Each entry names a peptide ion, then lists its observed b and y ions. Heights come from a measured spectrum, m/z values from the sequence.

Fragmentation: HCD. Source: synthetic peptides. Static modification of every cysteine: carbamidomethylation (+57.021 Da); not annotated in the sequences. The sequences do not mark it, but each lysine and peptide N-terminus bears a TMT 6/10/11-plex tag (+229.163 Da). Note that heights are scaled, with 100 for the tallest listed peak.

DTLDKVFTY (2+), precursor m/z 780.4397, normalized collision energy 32
x = 283.129 | RelativeIntensity = 4 | id = y2; x = 345.197 | RelativeIntensity = 28 | id = b1; x = 446.245 | RelativeIntensity = 11 | id = b2; x = 516.310 | RelativeIntensity = 37 | id = b5^2+; x = 559.329 | RelativeIntensity = 9 | id = b3
x = 565.845 | RelativeIntensity = 76 | id = b6^2+; x = 639.379 | RelativeIntensity = 100 | id = b7^2+; x = 674.356 | RelativeIntensity = 75 | id = b4; x = 689.903 | RelativeIntensity = 65 | id = b8^2+; x = 886.524 | RelativeIntensity = 50 | id = y5
x = 1001.551 | RelativeIntensity = 10 | id = y6; x = 1031.614 | RelativeIntensity = 3 | id = b5; x = 1114.635 | RelativeIntensity = 7 | id = y7; x = 1130.682 | RelativeIntensity = 3 | id = b6; x = 1215.682 | RelativeIntensity = 17 | id = y8
x = 1277.751 | RelativeIntensity = 2 | id = b7

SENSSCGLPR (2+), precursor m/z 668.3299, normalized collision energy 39
x = 175.119 | RelativeIntensity = 33 | id = y1; x = 272.172 | RelativeIntensity = 36 | id = y2; x = 317.202 | RelativeIntensity = 19 | id = b1; x = 385.256 | RelativeIntensity = 9 | id = y3; x = 442.277 | RelativeIntensity = 11 | id = y4
x = 446.245 | RelativeIntensity = 21 | id = b2; x = 560.288 | RelativeIntensity = 22 | id = b3; x = 647.320 | RelativeIntensity = 26 | id = b4; x = 689.340 | RelativeIntensity = 11 | id = y6; x = 734.352 | RelativeIntensity = 14 | id = b5
x = 776.372 | RelativeIntensity = 12 | id = y7; x = 890.415 | RelativeIntensity = 27 | id = y8; x = 894.382 | RelativeIntensity = 18 | id = b6; x = 951.404 | RelativeIntensity = 100 | id = b7; x = 1019.457 | RelativeIntensity = 24 | id = y9
x = 1064.488 | RelativeIntensity = 49 | id = b8

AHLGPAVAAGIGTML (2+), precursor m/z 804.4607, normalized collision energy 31
x = 263.142 | RelativeIntensity = 7 | id = y2; x = 301.207 | RelativeIntensity = 7 | id = b1; x = 421.212 | RelativeIntensity = 3 | id = y4; x = 438.266 | RelativeIntensity = 44 | id = b2; x = 473.787 | RelativeIntensity = 40 | id = b8^2+
x = 509.306 | RelativeIntensity = 29 | id = b9^2+; x = 537.817 | RelativeIntensity = 100 | id = b10^2+; x = 551.350 | RelativeIntensity = 14 | id = b3; x = 594.359 | RelativeIntensity = 16 | id = b11^2+; x = 608.372 | RelativeIntensity = 10 | id = b4
x = 622.869 | RelativeIntensity = 19 | id = b12^2+; x = 673.393 | RelativeIntensity = 13 | id = b13^2+; x = 776.462 | RelativeIntensity = 62 | id = b6; x = 875.530 | RelativeIntensity = 15 | id = b7; x = 946.567 | RelativeIntensity = 11 | id = b8
x = 1017.604 | RelativeIntensity = 10 | id = b9; x = 1074.626 | RelativeIntensity = 10 | id = b10; x = 1187.710 | RelativeIntensity = 7 | id = b11; x = 1244.731 | RelativeIntensity = 4 | id = b12

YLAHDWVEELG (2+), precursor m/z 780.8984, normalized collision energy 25
x = 189.123 | RelativeIntensity = 2 | id = y2; x = 415.224 | RelativeIntensity = 7 | id = b5^2+; x = 447.209 | RelativeIntensity = 2 | id = y4; x = 508.264 | RelativeIntensity = 21 | id = b6^2+; x = 557.798 | RelativeIntensity = 19 | id = b7^2+
x = 577.355 | RelativeIntensity = 2 | id = b3; x = 622.319 | RelativeIntensity = 33 | id = b8^2+; x = 686.840 | RelativeIntensity = 100 | id = b9^2+; x = 714.414 | RelativeIntensity = 3 | id = b4; x = 743.382 | RelativeIntensity = 32 | id = b10^2+
x = 829.441 | RelativeIntensity = 7 | id = b5; x = 1015.520 | RelativeIntensity = 4 | id = b6; x = 1114.588 | RelativeIntensity = 6 | id = b7; x = 1243.631 | RelativeIntensity = 1 | id = b8

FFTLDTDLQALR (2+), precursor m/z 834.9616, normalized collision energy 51
x = 175.119 | RelativeIntensity = 100 | id = y1; x = 288.203 | RelativeIntensity = 12 | id = y2; x = 359.240 | RelativeIntensity = 12 | id = y3; x = 377.239 | RelativeIntensity = 88 | id = b1; x = 487.299 | RelativeIntensity = 6 | id = y4
x = 524.307 | RelativeIntensity = 47 | id = b2; x = 600.383 | RelativeIntensity = 43 | id = y5; x = 625.355 | RelativeIntensity = 47 | id = b3; x = 715.410 | RelativeIntensity = 4 | id = y6; x = 738.439 | RelativeIntensity = 12 | id = b4
x = 816.457 | RelativeIntensity = 9 | id = y7; x = 853.466 | RelativeIntensity = 25 | id = b5; x = 931.484 | RelativeIntensity = 2 | id = y8; x = 954.513 | RelativeIntensity = 2 | id = b6; x = 1069.540 | RelativeIntensity = 16 | id = b7

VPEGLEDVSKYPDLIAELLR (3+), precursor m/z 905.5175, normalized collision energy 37
x = 175.119 | RelativeIntensity = 23 | id = y1; x = 288.203 | RelativeIntensity = 2 | id = y2; x = 329.239 | RelativeIntensity = 100 | id = b1; x = 401.287 | RelativeIntensity = 12 | id = y3; x = 426.291 | RelativeIntensity = 4 | id = b2
x = 530.330 | RelativeIntensity = 3 | id = y4; x = 555.334 | RelativeIntensity = 7 | id = b3; x = 601.367 | RelativeIntensity = 7 | id = y5; x = 612.355 | RelativeIntensity = 4 | id = b4; x = 714.451 | RelativeIntensity = 3 | id = y6
x = 725.440 | RelativeIntensity = 5 | id = b5; x = 756.937 | RelativeIntensity = 18 | id = b10^2+; x = 780.472 | RelativeIntensity = 5 | id = y11^2+; x = 823.988 | RelativeIntensity = 11 | id = y12^2+; x = 827.535 | RelativeIntensity = 37 | id = y7
x = 838.469 | RelativeIntensity = 19 | id = b11^2+; x = 854.482 | RelativeIntensity = 4 | id = b6; x = 873.522 | RelativeIntensity = 38 | id = y13^2+; x = 931.035 | RelativeIntensity = 9 | id = y14^2+; x = 942.562 | RelativeIntensity = 3 | id = y8
x = 944.509 | RelativeIntensity = 18 | id = b13^2+; x = 969.509 | RelativeIntensity = 19 | id = b7; x = 995.557 | RelativeIntensity = 5 | id = y15^2+; x = 1001.051 | RelativeIntensity = 8 | id = b14^2+; x = 1039.615 | RelativeIntensity = 34 | id = y9
x = 1052.099 | RelativeIntensity = 1 | id = y16^2+; x = 1057.593 | RelativeIntensity = 5 | id = b15^2+; x = 1068.578 | RelativeIntensity = 3 | id = b8; x = 1080.609 | RelativeIntensity = 16 | id = y17^2+; x = 1093.111 | RelativeIntensity = 5 | id = b16^2+
x = 1145.131 | RelativeIntensity = 4 | id = y18^2+; x = 1155.609 | RelativeIntensity = 2 | id = b9; x = 1157.633 | RelativeIntensity = 10 | id = b17^2+; x = 1193.657 | RelativeIntensity = 92 | id = y19^2+; x = 1202.678 | RelativeIntensity = 17 | id = y10
x = 1214.175 | RelativeIntensity = 2 | id = b18^2+; x = 1270.717 | RelativeIntensity = 5 | id = b19^2+; x = 1646.968 | RelativeIntensity = 4 | id = y12

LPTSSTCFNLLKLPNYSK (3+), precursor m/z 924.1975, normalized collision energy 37
x = 343.254 | RelativeIntensity = 85 | id = b1; x = 376.276 | RelativeIntensity = 18 | id = y1; x = 419.237 | RelativeIntensity = 2 | id = y5^2+; x = 440.307 | RelativeIntensity = 2 | id = b2; x = 463.308 | RelativeIntensity = 17 | id = y2
x = 541.355 | RelativeIntensity = 5 | id = b3; x = 626.371 | RelativeIntensity = 10 | id = y3; x = 628.387 | RelativeIntensity = 4 | id = b4; x = 654.408 | RelativeIntensity = 11 | id = y7^2+; x = 710.950 | RelativeIntensity = 6 | id = y8^2+
x = 715.419 | RelativeIntensity = 4 | id = b5; x = 740.414 | RelativeIntensity = 8 | id = y4; x = 767.492 | RelativeIntensity = 3 | id = y9^2+; x = 816.466 | RelativeIntensity = 4 | id = b6; x = 824.514 | RelativeIntensity = 4 | id = y10^2+
x = 837.467 | RelativeIntensity = 100 | id = y5; x = 898.048 | RelativeIntensity = 5 | id = y11^2+; x = 911.021 | RelativeIntensity = 36 | id = b12^2+; x = 950.551 | RelativeIntensity = 27 | id = y6; x = 967.563 | RelativeIntensity = 15 | id = b13^2+
x = 976.497 | RelativeIntensity = 5 | id = b7; x = 978.063 | RelativeIntensity = 3 | id = y12^2+; x = 1028.587 | RelativeIntensity = 2 | id = y13^2+; x = 1073.111 | RelativeIntensity = 2 | id = b15^2+; x = 1115.619 | RelativeIntensity = 2 | id = y15^2+
x = 1123.566 | RelativeIntensity = 3 | id = b8; x = 1166.143 | RelativeIntensity = 2 | id = y16^2+; x = 1214.669 | RelativeIntensity = 17 | id = y17^2+; x = 1237.608 | RelativeIntensity = 7 | id = b9; x = 1350.693 | RelativeIntensity = 4 | id = b10
x = 1420.893 | RelativeIntensity = 2 | id = y8; x = 1463.777 | RelativeIntensity = 4 | id = b11

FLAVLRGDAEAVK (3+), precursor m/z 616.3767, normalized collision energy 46
x = 376.276 | RelativeIntensity = 100 | id = y1; x = 377.239 | RelativeIntensity = 64 | id = b1; x = 465.310 | RelativeIntensity = 6 | id = b6^2+; x = 475.344 | RelativeIntensity = 33 | id = y2; x = 490.323 | RelativeIntensity = 45 | id = b2
x = 493.821 | RelativeIntensity = 2 | id = b7^2+; x = 537.809 | RelativeIntensity = 2 | id = y8^2+; x = 546.381 | RelativeIntensity = 34 | id = y3; x = 551.335 | RelativeIntensity = 29 | id = b8^2+; x = 561.360 | RelativeIntensity = 93 | id = b3
x = 586.853 | RelativeIntensity = 4 | id = b9^2+; x = 594.351 | RelativeIntensity = 1 | id = y9^2+; x = 643.885 | RelativeIntensity = 2 | id = y10^2+; x = 651.374 | RelativeIntensity = 16 | id = b10^2+; x = 660.428 | RelativeIntensity = 59 | id = b4
x = 675.424 | RelativeIntensity = 11 | id = y4; x = 679.404 | RelativeIntensity = 5 | id = y11^2+; x = 686.893 | RelativeIntensity = 6 | id = b11^2+; x = 735.946 | RelativeIntensity = 4 | id = y12^2+; x = 746.461 | RelativeIntensity = 18 | id = y5
x = 773.512 | RelativeIntensity = 16 | id = b5; x = 861.488 | RelativeIntensity = 3 | id = y6; x = 918.509 | RelativeIntensity = 10 | id = y7; x = 1101.662 | RelativeIntensity = 2 | id = b8; x = 1187.695 | RelativeIntensity = 1 | id = y9
x = 1301.741 | RelativeIntensity = 2 | id = b10

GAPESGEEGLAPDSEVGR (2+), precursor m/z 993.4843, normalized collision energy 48
x = 175.119 | RelativeIntensity = 41 | id = y1; x = 232.140 | RelativeIntensity = 15 | id = y2; x = 287.192 | RelativeIntensity = 100 | id = b1; x = 331.209 | RelativeIntensity = 37 | id = y3; x = 358.229 | RelativeIntensity = 57 | id = b2
x = 455.282 | RelativeIntensity = 3 | id = b3; x = 460.251 | RelativeIntensity = 5 | id = y4; x = 547.283 | RelativeIntensity = 64 | id = y5; x = 584.324 | RelativeIntensity = 15 | id = b4; x = 662.310 | RelativeIntensity = 1 | id = y6
x = 671.356 | RelativeIntensity = 7 | id = b5; x = 728.378 | RelativeIntensity = 8 | id = b6; x = 759.363 | RelativeIntensity = 7 | id = y7; x = 830.400 | RelativeIntensity = 4 | id = y8; x = 857.420 | RelativeIntensity = 8 | id = b7
x = 943.484 | RelativeIntensity = 1 | id = y9; x = 986.463 | RelativeIntensity = 6 | id = b8; x = 1000.506 | RelativeIntensity = 5 | id = y10; x = 1043.484 | RelativeIntensity = 10 | id = b9; x = 1129.548 | RelativeIntensity = 2 | id = y11
x = 1156.568 | RelativeIntensity = 2 | id = b10; x = 1402.645 | RelativeIntensity = 2 | id = y14

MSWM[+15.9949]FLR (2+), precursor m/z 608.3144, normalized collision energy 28
x = 175.119 | RelativeIntensity = 100 | id = y1; x = 288.203 | RelativeIntensity = 10 | id = y2; x = 361.211 | RelativeIntensity = 37 | id = b1; x = 435.271 | RelativeIntensity = 6 | id = y3; x = 448.243 | RelativeIntensity = 15 | id = b2
x = 634.322 | RelativeIntensity = 17 | id = b3; x = 781.357 | RelativeIntensity = 40 | id = b4; x = 855.418 | RelativeIntensity = 17 | id = y6; x = 928.426 | RelativeIntensity = 35 | id = b5; x = 1041.510 | RelativeIntensity = 26 | id = b6

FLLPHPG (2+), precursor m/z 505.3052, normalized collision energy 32
x = 173.092 | RelativeIntensity = 81 | id = y2; x = 310.151 | RelativeIntensity = 3 | id = y3; x = 377.239 | RelativeIntensity = 6 | id = b1; x = 407.204 | RelativeIntensity = 3 | id = y4; x = 419.263 | RelativeIntensity = 21 | id = b5^2+
x = 490.323 | RelativeIntensity = 22 | id = b2; x = 603.407 | RelativeIntensity = 100 | id = b3; x = 700.460 | RelativeIntensity = 10 | id = b4; x = 837.518 | RelativeIntensity = 27 | id = b5

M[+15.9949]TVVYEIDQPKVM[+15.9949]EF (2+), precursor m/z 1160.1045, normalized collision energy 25
x = 577.322 | RelativeIntensity = 33 | id = b3; x = 676.390 | RelativeIntensity = 33 | id = b4; x = 939.526 | RelativeIntensity = 33 | id = b12^2+; x = 968.496 | RelativeIntensity = 33 | id = b6; x = 995.543 | RelativeIntensity = 67 | id = y6
x = 1077.565 | RelativeIntensity = 33 | id = b14^2+; x = 1123.602 | RelativeIntensity = 100 | id = y7; x = 1196.607 | RelativeIntensity = 67 | id = b8; x = 1324.666 | RelativeIntensity = 33 | id = b9